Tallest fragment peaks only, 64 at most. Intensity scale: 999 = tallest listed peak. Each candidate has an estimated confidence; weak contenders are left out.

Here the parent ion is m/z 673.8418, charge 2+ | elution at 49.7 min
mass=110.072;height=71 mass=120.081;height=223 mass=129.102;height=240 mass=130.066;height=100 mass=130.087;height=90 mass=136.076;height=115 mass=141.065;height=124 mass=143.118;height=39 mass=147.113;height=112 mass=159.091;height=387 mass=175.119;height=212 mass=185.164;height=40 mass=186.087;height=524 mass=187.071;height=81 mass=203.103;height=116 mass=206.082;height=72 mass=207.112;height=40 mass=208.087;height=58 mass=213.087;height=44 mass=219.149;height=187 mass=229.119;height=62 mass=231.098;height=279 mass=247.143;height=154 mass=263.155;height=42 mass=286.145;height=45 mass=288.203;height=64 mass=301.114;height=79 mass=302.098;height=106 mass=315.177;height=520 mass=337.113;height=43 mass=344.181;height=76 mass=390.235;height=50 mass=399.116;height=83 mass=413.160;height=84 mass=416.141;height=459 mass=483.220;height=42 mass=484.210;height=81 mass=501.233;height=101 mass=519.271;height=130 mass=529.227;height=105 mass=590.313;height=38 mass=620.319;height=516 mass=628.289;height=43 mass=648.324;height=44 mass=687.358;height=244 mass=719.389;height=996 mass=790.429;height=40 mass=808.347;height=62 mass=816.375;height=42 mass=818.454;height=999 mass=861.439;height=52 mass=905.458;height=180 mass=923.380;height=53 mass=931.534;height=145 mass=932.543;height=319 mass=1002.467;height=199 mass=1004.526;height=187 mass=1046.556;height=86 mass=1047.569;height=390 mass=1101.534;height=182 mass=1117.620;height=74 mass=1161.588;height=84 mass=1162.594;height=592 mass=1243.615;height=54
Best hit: NADDIVVTC[Carbamidomethyl]ALR
Est. probability: 99%
Competing matches: none found
Modifications: carbamidomethylation on C9 | Theoretical neutral mass: 1345.6660 Da | Precursor mass error: +2.3 ppm | Explained intensity: 44% | Bond coverage: 9 of 11 | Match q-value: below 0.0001 | Protein: acetyl-CoA C-acyltransferase (SMACR_03432, A0A8S8ZM99) | Position in protein: 30-41
Labelled peaks: 175.12 -> y1, 186.09 -> b2, 187.07 -> internal AD, 229.12 -> internal DI, 288.20 -> y2, 301.11 -> b3, 302.10 -> internal ADD, 399.12 -> b4-NH3, 416.14 -> b4, 501.23 -> a5, 519.27 -> y4, 529.23 -> b5, 620.32 -> y5, 628.29 -> b6, 719.39 -> y6, 818.45 -> y7, 931.53 -> y8, 1046.56 -> y9, 1161.59 -> y10

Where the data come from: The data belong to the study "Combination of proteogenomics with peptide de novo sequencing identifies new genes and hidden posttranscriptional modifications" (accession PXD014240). Biological source: Sordaria macrospora. Sample details: strain: R19027 (wild type); genotype: wild type; genome: PRJNA391581; material: mycelium; time: 7 days; medium: BMM liquid medium; method: trypsin digestion, pH 8. Proteins were subjected to digestion with trypsin.